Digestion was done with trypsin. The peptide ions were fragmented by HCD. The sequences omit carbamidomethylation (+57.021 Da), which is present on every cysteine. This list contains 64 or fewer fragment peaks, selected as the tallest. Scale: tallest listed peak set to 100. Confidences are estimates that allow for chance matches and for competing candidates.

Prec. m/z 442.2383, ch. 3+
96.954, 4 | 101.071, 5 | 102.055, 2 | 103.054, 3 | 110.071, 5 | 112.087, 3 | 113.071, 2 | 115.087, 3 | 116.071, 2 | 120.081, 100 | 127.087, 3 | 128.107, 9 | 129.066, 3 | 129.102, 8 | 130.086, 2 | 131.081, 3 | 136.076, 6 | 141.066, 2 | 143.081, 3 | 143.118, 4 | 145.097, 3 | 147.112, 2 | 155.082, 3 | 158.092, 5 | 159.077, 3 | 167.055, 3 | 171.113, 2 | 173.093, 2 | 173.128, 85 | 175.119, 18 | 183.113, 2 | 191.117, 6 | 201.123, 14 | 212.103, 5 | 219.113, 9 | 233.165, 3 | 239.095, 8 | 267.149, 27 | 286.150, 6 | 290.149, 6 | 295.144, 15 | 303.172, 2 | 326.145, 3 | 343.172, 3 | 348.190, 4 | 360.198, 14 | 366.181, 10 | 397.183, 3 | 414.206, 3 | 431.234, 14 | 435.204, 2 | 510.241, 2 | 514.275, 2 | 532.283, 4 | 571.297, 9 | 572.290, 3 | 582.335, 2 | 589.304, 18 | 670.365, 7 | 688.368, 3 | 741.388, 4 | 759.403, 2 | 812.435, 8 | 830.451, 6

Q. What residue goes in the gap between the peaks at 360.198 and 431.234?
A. It works out to 71.036, which fits alanine (A) (residue mass 71.037).

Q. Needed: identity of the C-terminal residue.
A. Arginine, R.

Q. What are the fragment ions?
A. [(175.12, "y1 +R"), (360.20, "y3 +GQ"), (431.23, "y4 +A"), (532.28, "y5 +T"), (589.30, "y6 +G"), (688.37, "y7 +V"), (759.40, "y8 +A"), (830.45, "y9 +A"), (201.12, "b2 +SI"), (348.19, "b3 +F"), (158.09, "y1-NH3"), (286.15, "y2-NH3"), (343.17, "y3-NH3"), (414.21, "y4-NH3"), (514.28, "y5-H2O"), (571.30, "y6-H2O"), (670.37, "y7-H2O"), (812.44, "y9-H2O"), (183.11, "b2-H2O"), (173.13, "a2"), (115.09, "int(AA-CO)"), (129.07, "int(AG)"), (131.08, "int(GT-CO)"), (141.07, "int(GT-H2O)"), (143.08, "int(AA)"), (143.12, "int(AV-CO)"), (145.10, "int(TA-CO)"), (155.08, "int(TA-H2O)"), (159.08, "int(GT)"), (171.11, "int(AV)"), (173.09, "int(TA)"), (191.12, "int(FA-CO)"), (219.11, "int(FA)"), (267.15, "int(FF-CO)"), (290.15, "int(FAA)"), (295.14, "int(FF)"), (366.18, "int(FFA)"), (101.07, "Q immonium"), (112.09, "R-NH3 immonium"), (120.08, "F immonium")]

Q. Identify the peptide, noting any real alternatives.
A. SIFFAAVGTAGQR, almost certain, 99%